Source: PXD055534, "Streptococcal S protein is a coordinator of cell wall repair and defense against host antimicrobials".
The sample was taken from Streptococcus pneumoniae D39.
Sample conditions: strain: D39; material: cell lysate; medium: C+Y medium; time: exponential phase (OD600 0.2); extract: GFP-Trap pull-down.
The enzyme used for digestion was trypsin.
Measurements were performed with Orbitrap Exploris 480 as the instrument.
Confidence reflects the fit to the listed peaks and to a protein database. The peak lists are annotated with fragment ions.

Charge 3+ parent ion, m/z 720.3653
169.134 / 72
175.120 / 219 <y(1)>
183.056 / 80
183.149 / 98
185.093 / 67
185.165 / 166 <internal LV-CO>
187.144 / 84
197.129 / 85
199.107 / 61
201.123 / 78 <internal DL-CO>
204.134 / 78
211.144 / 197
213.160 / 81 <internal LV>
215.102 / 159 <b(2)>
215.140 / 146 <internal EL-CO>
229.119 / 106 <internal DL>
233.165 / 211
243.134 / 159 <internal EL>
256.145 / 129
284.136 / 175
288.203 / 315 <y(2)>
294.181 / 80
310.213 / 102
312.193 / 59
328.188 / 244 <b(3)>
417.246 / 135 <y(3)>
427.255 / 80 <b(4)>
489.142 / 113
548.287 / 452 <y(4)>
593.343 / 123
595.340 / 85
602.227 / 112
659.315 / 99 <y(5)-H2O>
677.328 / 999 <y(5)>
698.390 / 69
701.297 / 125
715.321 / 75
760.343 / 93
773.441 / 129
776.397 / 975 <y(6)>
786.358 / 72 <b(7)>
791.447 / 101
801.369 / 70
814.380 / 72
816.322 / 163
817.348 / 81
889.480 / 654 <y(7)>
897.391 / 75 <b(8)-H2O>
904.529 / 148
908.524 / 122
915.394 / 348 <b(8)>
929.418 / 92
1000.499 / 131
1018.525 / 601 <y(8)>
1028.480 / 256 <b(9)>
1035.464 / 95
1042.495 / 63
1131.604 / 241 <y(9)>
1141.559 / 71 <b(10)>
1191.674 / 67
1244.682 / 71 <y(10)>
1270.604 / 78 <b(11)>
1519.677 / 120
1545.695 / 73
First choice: VDLVDDEELLELVEMEIR
Confidence in the match: confident
Could also be: none found
Modified residues: none; Molecular formula: C93H155N21O35S; Theoretical neutral mass: 2158.0715 Da; Source protein: Elongation factor Tu (tuf, Q04N79); Precursor neutral mass: 2158.074 Da; Order not fixed by the main ion series: V1-D2, D5-E7